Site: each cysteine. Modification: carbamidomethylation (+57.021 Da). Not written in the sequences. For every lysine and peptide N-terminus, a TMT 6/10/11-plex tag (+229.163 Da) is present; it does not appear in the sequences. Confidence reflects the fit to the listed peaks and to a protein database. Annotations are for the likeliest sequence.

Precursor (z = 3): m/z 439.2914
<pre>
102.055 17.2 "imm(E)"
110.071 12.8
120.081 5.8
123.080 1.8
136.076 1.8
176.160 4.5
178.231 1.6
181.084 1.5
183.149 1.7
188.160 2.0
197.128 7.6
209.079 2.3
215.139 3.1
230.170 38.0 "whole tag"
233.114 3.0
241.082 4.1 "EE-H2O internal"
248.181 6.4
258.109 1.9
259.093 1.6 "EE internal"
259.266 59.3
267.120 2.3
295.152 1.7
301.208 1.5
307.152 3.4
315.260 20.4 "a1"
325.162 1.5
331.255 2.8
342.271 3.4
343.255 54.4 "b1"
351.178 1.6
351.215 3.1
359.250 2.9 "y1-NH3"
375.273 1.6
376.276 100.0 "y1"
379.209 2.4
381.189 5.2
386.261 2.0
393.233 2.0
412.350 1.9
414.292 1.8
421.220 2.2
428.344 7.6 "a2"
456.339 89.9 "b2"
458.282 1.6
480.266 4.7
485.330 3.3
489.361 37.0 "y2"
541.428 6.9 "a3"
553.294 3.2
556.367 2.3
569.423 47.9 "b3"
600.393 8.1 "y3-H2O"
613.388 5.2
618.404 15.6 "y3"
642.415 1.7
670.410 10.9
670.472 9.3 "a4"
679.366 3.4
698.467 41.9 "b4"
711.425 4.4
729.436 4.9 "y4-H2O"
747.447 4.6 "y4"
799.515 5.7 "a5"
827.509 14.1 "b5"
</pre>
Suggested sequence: ILLEEIK
Probability: 0.75
Competing matches: LILEELK (0.25)
Observed mass: 1314.852 Da

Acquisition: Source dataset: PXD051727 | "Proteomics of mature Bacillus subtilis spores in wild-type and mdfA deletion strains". Derived from Bacillus subtilis PY79. The sample: strain: PY79; material: mature spores; extract: high pH reversed-phase peptide fraction; fraction: 5. Digestion enzyme: trypsin. MS instrument: Orbitrap Fusion.